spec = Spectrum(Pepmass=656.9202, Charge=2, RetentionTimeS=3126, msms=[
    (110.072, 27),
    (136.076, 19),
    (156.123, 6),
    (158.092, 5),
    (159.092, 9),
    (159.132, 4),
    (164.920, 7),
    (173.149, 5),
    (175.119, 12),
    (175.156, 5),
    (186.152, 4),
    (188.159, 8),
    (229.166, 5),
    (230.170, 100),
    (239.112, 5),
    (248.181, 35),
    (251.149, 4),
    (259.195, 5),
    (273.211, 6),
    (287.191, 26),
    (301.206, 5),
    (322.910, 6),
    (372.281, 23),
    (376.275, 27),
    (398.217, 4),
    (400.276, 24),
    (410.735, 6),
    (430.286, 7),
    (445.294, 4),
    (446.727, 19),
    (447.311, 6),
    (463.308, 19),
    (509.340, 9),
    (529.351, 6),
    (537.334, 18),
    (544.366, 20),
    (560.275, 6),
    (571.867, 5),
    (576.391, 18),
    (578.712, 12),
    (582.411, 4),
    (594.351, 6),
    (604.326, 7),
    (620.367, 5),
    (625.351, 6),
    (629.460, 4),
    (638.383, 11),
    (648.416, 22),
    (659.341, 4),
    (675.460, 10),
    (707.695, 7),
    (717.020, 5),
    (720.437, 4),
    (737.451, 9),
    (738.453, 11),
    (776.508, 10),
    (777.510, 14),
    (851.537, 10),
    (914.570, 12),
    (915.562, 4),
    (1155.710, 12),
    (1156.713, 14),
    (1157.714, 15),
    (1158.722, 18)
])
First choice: (tmt)-GLHTVLSK(tmt)
How sure: very strong
Mods: a TMT 6/10/11-plex tag on the N-terminus and a TMT 6/10/11-plex tag on K8
Molecular formula: C54[13C]8H107N13[15N]2O15
Monoisotopic mass: 1311.8280 Da
Bond coverage: 7 of 7
Species: Mus musculus
Fragment annotation: 230.17 is intact tag; 110.07 is H immonium; 376.28 is y1; 287.19 is b1; 400.28 is b2; 372.28 is a2; 463.31 is y2; 537.33 is b3; 576.39 is y3; 638.38 is b4; 776.51 is y5; 675.46 is y4; 737.45 is b5; 509.34 is a3; 259.20 is a1; 620.37 is b4-H2O; 445.29 is y2-H2O

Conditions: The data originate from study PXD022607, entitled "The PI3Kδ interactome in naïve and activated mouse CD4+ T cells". Sample from Mus musculus. Recorded for this sample: material: CD4+ T cell blasts; extract: streptavidin affinity purification; mixed: p110δ-AviTag vs control pull-down, unstimulated vs TCR-stimulated. Enzyme: trypsin. Instrument = Q Exactive Plus; fragmentation = HCD.